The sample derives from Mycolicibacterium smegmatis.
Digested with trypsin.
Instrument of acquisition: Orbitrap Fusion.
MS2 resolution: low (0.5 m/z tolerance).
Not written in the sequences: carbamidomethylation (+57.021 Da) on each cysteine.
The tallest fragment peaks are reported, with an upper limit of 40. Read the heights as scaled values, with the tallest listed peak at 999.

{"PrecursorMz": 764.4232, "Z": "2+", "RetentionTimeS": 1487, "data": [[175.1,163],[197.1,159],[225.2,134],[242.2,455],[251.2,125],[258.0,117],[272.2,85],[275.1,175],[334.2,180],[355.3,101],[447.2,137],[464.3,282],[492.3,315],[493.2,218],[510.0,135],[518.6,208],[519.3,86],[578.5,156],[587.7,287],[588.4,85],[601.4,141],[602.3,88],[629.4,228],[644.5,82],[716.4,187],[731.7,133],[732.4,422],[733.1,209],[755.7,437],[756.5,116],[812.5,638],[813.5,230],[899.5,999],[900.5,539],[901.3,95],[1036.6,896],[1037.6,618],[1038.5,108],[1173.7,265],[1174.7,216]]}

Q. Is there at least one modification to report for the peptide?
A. No modification to report.

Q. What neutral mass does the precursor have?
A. With 1.00728 as the proton mass, (m/z − 1.00728) × 2 = 1526.832 Da.

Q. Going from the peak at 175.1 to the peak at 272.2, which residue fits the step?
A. The peaks are 97.1 apart, matching proline (P) with residue mass 97.1.

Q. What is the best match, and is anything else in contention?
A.
1) AAVLHHSPTAAISPR - 0.99

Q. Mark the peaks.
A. 899.5 y9; 1036.6 y10; 812.5 y8; 1037.6 y10 M+1; 900.5 y9 M+1; 242.2 b3; 755.7 precursor-H2O++; 492.3 b5; 587.7 y11++; 464.3 a5; 1173.7 y11; 629.4 b6; 1174.7 y11 M+1; 716.4 b7; 175.1 y1; 578.5 y11-H2O++; 601.4 a6; 510.0 y10-H2O++; 225.2 b3-NH3; 355.3 b4; 272.2 y2

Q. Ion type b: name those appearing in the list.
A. b3, b4, b5, b6 and b7.